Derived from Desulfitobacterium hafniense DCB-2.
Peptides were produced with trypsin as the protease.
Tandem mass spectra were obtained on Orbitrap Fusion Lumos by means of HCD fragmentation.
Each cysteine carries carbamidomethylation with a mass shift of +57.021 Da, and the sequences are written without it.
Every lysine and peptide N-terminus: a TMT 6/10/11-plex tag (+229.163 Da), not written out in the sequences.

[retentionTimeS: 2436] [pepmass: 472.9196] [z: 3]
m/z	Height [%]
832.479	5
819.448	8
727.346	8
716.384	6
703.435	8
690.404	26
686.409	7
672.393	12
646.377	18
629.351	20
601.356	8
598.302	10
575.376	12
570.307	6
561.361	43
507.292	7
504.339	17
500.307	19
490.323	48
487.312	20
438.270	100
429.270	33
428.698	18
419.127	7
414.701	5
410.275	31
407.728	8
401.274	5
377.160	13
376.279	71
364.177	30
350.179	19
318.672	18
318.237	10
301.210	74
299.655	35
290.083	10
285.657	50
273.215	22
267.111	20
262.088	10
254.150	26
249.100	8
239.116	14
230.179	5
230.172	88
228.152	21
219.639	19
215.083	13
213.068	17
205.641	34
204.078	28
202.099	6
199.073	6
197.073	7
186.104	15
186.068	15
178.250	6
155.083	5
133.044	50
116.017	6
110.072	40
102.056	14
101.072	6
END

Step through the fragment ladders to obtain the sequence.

The uncharged mass of the precursor at m/z 472.9196 (3+) is 1415.737 Da.

In the y series, reading runs from the C-terminus and begins at water plus a proton (19.018):
y1 376.279: +357.261 = K(+229.16)
y2 490.323: +114.044 = N
y3 561.361: +71.038 = A
y4 690.404: +129.043 = E
y5 819.448: +129.044 = E
The last y ion falls 597.30 short of MH+, which corresponds to a gap that this step does not resolve

Reading the b ions from the N-terminus, with a proton (1.007) as the start:
b1 301.210: +300.203 = A with the terminal +229.16
b2 438.270: +137.060 = H
b3 598.302: +160.032 = C(+57.02)
b4 727.346: +129.044 = E

Match = AHCEEANK, mass (calc.) = 1415.723 Da.

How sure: 0.99
Fragment ions: 102.056 is Imm-E, 110.072 is Imm-H, 133.044 is Imm-C(cam), 219.639 is b2^2+, 230.172 is whole tag, 262.088 is internal CE-28, 273.215 is a1, 290.083 is internal CE, 299.655 is b3^2+, 301.210 is b1, 364.177 is b4^2+, 376.279 is y1, 410.275 is a2, 419.127 is internal CEE, 428.698 is b5^2+, 438.270 is b2, 490.323 is y2, 561.361 is y3, 570.307 is a3, 598.302 is b3, 672.393 is y4-18, 690.404 is y4, 727.346 is b4, 819.448 is y5